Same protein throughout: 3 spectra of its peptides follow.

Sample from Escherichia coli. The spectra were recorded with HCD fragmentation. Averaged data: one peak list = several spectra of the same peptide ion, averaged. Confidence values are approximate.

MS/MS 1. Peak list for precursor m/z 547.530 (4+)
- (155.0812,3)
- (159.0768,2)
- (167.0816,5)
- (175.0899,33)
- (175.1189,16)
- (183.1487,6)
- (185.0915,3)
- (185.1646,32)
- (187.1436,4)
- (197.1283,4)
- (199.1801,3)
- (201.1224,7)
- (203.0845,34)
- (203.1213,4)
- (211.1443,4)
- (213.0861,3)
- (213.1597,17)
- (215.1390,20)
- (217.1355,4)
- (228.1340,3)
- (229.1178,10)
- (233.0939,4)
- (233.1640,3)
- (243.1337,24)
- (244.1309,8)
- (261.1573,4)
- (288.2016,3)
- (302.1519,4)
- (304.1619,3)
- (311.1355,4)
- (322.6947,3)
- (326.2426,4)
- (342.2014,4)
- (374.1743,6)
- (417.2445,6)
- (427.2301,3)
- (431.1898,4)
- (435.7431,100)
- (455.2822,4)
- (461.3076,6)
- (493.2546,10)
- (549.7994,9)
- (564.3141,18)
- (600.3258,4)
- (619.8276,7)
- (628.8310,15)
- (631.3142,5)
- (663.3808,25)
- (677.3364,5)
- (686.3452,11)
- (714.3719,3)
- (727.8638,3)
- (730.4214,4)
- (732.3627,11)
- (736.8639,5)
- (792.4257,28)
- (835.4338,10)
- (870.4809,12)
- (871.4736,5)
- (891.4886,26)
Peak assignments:
mz,ion
435.7431,y7++
185.1646,a2
243.1337,IE internal
215.1390,TI internal
213.1597,b2
175.1189,y1
628.8310,y11++
870.4809,y7
686.3452,y12++
493.2546,y8++
229.1178,ID internal
549.7994,y9++
619.8276,y11-H2O++
201.1224,ID-CO internal
374.1743,IEM internal
871.4736,y7 iso1
677.3364,y12-H2O++
736.8639,y13++
326.2426,b3
187.1436,TI-CO internal
600.3258,y10++
197.1283,TI-H2O internal
342.2014,VIE internal
455.2822,b4
185.0915,DP-CO internal
213.0861,DP internal
322.6947,y5++
727.8638,y13-H2O++
427.2301,y7-NH3++
159.0768,GT internal
Call: LVIEMETN(+0.98)GTIDPEEAIRR (confidence 99%)

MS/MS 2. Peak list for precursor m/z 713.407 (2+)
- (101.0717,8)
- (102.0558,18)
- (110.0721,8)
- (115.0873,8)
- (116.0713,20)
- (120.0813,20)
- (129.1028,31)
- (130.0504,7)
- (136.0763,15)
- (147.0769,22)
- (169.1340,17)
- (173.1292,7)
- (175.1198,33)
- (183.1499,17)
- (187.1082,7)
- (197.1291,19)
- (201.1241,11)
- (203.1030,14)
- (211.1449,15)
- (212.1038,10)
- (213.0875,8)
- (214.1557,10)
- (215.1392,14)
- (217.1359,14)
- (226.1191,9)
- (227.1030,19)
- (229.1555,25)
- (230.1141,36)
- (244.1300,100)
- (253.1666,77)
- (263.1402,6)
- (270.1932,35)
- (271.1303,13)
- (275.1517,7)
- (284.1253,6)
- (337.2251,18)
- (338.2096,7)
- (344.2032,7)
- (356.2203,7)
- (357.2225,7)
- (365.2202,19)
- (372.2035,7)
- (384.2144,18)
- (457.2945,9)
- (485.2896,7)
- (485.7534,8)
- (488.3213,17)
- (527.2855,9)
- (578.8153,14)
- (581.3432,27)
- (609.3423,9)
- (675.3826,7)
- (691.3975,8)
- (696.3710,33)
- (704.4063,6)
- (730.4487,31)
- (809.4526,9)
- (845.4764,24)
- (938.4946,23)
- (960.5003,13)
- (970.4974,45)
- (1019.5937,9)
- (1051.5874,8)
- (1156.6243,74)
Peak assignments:
mz,ion
253.1666,b2-NH3
1156.6243,y10
270.1932,b2
175.1198,y1
696.3710,b6
730.4487,y6
581.3432,b5
845.4764,y7
938.4946,b8
102.0558,imm E
488.3213,y4
578.8153,y10++
960.5003,y8
809.4526,b7
1051.5874,b9
338.2096,LEL-H2O internal
357.2225,y3-H2O
356.2203,LEL internal
704.4063,p-H2O++
Call: LRPVDDLELTVR (confidence 99%)

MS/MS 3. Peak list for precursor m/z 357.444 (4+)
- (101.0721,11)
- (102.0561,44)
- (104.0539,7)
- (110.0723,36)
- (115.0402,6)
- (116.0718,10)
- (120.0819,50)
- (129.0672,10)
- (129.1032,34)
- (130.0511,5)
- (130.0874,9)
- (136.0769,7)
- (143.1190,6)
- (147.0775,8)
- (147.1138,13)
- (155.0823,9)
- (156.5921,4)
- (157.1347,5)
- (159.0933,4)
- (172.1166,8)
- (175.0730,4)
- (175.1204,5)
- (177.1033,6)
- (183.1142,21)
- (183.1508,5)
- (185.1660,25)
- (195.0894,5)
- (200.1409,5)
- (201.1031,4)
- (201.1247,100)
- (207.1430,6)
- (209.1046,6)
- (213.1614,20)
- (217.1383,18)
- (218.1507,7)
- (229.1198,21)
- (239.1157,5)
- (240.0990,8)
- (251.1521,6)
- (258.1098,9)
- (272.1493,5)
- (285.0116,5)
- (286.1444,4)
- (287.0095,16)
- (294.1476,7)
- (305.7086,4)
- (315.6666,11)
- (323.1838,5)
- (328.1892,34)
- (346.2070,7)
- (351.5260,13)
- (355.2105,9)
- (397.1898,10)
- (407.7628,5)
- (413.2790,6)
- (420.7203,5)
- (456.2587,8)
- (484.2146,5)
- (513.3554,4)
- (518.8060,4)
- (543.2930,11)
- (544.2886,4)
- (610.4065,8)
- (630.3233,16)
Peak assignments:
mz,ion
201.1247,y2-NH3
102.0561,imm E
110.0723,imm H
129.1032,y1-H2O
328.1892,b3
185.1660,a2
213.1614,b2
630.3233,y6
147.1138,y1
543.2930,y5
101.0721,imm Q
315.6666,y6++
397.1898,STHA internal
130.0874,y1-NH3
355.2105,y3
456.2587,y4
218.1507,y2
272.1493,y5++
420.7203,y8-NH3++
200.1409,y2-H2O
544.2886,y5 iso1
Call: LVDIEQVSSTHAK (confidence 99%)

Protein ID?
DNA-directed RNA polymerase subunit alpha (rpoA, P0A7Z4).

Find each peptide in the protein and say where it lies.
LVDIEQVSSTHAK (13-25), LVIEMETNGTIDPEEAIRR (201-219), LRPVDDLELTVR (254-265).

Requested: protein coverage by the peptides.
44/329 residues (13%).